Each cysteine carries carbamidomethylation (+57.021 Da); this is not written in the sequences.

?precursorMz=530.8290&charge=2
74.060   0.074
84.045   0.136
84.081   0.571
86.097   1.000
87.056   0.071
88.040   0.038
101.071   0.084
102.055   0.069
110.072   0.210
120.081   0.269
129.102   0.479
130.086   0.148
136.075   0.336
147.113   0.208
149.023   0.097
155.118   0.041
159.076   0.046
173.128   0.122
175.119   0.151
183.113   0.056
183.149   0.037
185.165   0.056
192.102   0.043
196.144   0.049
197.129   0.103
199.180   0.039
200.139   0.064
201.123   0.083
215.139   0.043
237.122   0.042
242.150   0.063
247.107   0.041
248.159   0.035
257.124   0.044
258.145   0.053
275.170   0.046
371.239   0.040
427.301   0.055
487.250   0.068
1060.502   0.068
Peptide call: KAFLQLNVK
Reliability: very likely, 90%
Theoretical neutral mass: 1059.6441 Da; Intensity explained: 58%; Bonds covered: 2 of 8; From protein: Glucose transport protein (GTP1, Q26579); Protein positions: 224-232; Protein's organism: Schistosoma mansoni; Order not fixed by the main ion series: K1-A2, F3-V8
Fragment assignments:
- 86.10: imm(L/I)
- 84.08: imm(K-NH3)
- 129.10: y1-H2O+
- 120.08: imm(F)
- 147.11: y1+
- 130.09: y1-NH3+
- 84.05: imm(Q-NH3)
- 101.07: imm(Q)
- 87.06: imm(N)
- 200.14: b2+
- 183.11: b2-NH3+

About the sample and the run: Species sampled: Schistosoma mansoni. The sample was digested using trypsin.